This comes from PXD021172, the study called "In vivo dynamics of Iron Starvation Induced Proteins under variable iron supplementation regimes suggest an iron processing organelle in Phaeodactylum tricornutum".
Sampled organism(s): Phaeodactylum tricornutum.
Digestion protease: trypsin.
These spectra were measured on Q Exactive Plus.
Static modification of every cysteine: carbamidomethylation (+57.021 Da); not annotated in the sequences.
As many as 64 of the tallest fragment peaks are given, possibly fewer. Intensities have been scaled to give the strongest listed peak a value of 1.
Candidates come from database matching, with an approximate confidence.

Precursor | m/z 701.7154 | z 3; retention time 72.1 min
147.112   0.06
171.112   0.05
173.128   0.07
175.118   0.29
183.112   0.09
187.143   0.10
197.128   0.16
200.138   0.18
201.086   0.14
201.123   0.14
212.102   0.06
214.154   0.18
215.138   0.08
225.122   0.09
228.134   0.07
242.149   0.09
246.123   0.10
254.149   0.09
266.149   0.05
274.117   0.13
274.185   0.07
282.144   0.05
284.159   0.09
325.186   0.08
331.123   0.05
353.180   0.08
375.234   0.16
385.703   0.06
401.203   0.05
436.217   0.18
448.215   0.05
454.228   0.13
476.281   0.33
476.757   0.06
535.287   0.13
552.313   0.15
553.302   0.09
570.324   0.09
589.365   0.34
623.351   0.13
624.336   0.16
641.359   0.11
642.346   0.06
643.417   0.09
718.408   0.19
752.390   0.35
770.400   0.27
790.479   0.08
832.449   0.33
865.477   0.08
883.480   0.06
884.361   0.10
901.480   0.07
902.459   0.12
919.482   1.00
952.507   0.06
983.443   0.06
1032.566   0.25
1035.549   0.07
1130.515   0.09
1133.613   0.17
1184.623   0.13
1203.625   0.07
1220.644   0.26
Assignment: QLGATVAEISTLSNELTTVR
Estimated confidence: 99%
Close rivals: none close
PTMs: none | Intensity explained: 76% | Cleavages seen: 15 of 19 | Measured neutral mass: 2102.124 Da
Explained peaks: {"175.12": "y1", "274.19": "y2", "375.23": "y3", "476.28": "y4", "589.37": "y5", "718.41": "y6", "832.45": "y7", "919.48": "y8", "1032.57": "y9", "1133.61": "y10", "1220.64": "y11", "242.15": "b2", "570.32": "b6", "641.36": "b7", "770.40": "b8", "883.48": "b9", "902.46": "y8-NH3", "1203.63": "y11-NH3", "225.12": "b2-NH3", "282.14": "b3-NH3", "353.18": "b4-NH3", "454.23": "b5-NH3", "552.31": "b6-H2O", "553.30": "b6-NH3", "623.35": "b7-H2O", "624.34": "b7-NH3", "752.39": "b8-H2O", "865.48": "b9-H2O", "952.51": "b10-H2O", "214.15": "a2", "171.11": "LG internal", "173.13": "TV-CO internal", "183.11": "TV-H2O internal", "187.14": "TL-CO internal", "197.13": "TL-H2O internal", "201.09": "AE internal", "201.12": "TV internal", "215.14": "TL internal", "331.12": "SNE internal", "401.20": "TVAE internal"}